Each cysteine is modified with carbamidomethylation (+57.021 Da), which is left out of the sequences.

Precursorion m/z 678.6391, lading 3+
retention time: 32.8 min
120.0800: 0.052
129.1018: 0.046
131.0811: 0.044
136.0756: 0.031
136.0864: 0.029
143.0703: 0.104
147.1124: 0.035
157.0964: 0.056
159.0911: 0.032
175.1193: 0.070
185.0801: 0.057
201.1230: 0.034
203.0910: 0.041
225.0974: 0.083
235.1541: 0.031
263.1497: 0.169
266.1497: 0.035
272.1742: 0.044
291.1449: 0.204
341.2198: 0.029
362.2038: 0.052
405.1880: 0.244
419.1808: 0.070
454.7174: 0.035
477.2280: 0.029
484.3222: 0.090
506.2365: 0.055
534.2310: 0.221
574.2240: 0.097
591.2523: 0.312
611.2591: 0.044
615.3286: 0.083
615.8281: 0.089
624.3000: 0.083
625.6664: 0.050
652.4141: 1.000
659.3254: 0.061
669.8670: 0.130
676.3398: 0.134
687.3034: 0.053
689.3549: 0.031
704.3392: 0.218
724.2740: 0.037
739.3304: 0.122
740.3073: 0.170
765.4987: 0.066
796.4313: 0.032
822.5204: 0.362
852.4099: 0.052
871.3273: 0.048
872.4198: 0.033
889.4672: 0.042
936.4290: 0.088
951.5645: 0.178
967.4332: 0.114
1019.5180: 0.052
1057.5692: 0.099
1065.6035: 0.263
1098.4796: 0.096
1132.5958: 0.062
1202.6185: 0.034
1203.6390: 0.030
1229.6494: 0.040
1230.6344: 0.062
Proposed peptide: IACHEEPVMDLDFDSQK
Reliability: 0.99
Next best: none
Formula: C86H132N22O31S2
Theoretical neutral mass: 2032.8870 Da
Precursor mass error: +4.1 ppm
Matched intensity: 20%
Bond coverage: 11 of 16
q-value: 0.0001
Source protein: Guanine nucleotide-binding protein subunit beta-like protein 1 (GNB1L, Q9BYB4)
Position in protein: 204-220
Species: Homo sapiens
Order not shown by the fragments: I1-E5, S15-Q16
Interpreted peaks:
120.0800,immonium F
129.1018,y1-18
147.1124,y1
362.2038,y3
419.1808,b7^2
477.2280,y4
534.2310,b9^2
611.2591,b5
624.3000,y5
739.3304,y6
740.3073,b6
852.4099,y7
936.4290,b8
967.4332,y8
1098.4796,y9

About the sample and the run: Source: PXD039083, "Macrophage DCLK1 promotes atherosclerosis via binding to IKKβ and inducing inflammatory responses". The specimen is from Homo sapiens. Protease used: trypsin. Peptides were fragmented with HCD and the spectra were recorded on Q Exactive Plus.